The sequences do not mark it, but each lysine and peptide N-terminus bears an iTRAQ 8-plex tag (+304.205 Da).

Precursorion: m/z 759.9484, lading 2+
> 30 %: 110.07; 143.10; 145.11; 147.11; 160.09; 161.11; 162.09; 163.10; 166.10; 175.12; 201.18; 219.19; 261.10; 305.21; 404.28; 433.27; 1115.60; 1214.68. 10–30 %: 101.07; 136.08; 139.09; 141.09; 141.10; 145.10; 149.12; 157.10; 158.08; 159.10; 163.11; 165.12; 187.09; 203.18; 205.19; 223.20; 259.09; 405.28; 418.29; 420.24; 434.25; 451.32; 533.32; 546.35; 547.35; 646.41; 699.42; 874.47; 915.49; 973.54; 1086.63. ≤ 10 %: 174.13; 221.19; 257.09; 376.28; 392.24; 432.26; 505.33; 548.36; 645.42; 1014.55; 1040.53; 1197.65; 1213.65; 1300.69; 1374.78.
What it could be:
#1 QLVSGAVAGAVSR	90%
PTMs: only the fixed ones
Chemical formula: C58[13C]7H115N20[15N]O20
Mass error: -0.7 ppm
Share of listed intensity explained: 14%
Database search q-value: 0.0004
Protein: Calcium-binding mitochondrial carrier protein SCaMC-1-like (A0A3Q1H2N4)
Residues: 196-208
Species: Acanthochromis polyacanthus
Neutral mass: 1517.882 Da
What each peak is: 175.12 y1+; 432.26 y4+; 874.47 y10+; 973.54 y11+; 1086.63 y12+; 433.27 b1+; 546.35 b2+; 645.42 b3+; 405.28 a1+; 101.07 imm Q

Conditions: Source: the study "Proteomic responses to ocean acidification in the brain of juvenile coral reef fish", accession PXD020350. The sample was taken from Acanthochromis polyacanthus. Enzymatic digestion was performed using trypsin. Instrument = Q Exactive HF.